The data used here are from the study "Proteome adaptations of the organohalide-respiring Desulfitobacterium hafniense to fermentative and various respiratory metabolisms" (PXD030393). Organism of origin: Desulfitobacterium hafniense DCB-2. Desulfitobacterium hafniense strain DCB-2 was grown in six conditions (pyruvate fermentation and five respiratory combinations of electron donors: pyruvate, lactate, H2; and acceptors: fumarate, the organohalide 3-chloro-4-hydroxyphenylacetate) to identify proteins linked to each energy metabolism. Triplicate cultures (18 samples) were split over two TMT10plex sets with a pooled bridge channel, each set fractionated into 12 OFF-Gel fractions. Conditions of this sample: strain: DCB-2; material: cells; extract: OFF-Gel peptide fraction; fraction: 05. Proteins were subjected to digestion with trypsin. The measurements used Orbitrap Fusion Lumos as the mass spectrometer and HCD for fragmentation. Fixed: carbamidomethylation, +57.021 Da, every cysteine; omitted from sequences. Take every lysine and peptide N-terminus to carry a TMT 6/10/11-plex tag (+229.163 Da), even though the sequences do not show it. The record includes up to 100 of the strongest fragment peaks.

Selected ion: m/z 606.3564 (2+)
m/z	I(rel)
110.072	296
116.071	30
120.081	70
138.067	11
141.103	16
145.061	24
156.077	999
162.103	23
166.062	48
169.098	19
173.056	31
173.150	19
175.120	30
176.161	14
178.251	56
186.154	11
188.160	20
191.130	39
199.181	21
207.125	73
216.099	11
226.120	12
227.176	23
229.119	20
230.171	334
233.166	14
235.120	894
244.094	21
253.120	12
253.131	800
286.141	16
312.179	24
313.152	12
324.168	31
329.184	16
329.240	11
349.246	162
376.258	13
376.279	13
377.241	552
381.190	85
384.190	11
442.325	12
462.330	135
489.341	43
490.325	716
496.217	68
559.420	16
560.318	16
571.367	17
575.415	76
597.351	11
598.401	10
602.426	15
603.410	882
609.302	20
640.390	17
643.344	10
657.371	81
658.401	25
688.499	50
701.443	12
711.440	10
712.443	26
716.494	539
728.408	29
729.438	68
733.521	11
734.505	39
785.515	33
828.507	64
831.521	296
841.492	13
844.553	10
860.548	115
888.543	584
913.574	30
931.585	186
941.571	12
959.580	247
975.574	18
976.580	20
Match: FILLDGAPH (0.99)
Mods: only the fixed ones
Calculated mass: 1210.6913 Da
Error: +5.7 ppm
Matched intensity: 88%
Bond coverage: 8 of 8
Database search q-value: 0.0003
Protein: Basic membrane lipoprotein (Dhaf_2259, B8FSS9)
Taxon: Desulfitobacterium hafniense
Measured neutral mass: 1210.698 Da
Cleavage: one end was not made by the enzyme
Peak assignments: y_1 = 156.077 | y_2 = 253.131 | y_3 = 324.168 | y_4 = 381.190 | y_5 = 496.217 | y_6 = 609.302 | b_1 = 377.241 | b_2 = 490.325 | b_3 = 603.410 | b_4 = 716.494 | b_5 = 831.521 | b_6 = 888.543 | b_7 = 959.580 | y_1-H2O = 138.067 | y_2-H2O = 235.120 | b_7-H2O = 941.571 | a_1 = 349.246 | a_2 = 462.330 | a_3 = 575.415 | a_4 = 688.499 | a_6 = 860.548 | a_7 = 931.585 | precursor-H2O++ = 597.351 | internal-AP-CO = 141.103 | internal-DG-CO = 145.061 | internal-AP = 169.098 | internal-DG = 173.056 | internal-IL-CO = 199.181 | internal-GAP = 226.120 | internal-IL = 227.176 | internal-LD = 229.119 | internal-DGA = 244.094 | internal-LDG = 286.141 | imm. H = 110.072 | imm. F = 120.081 | cleaved tag = 230.171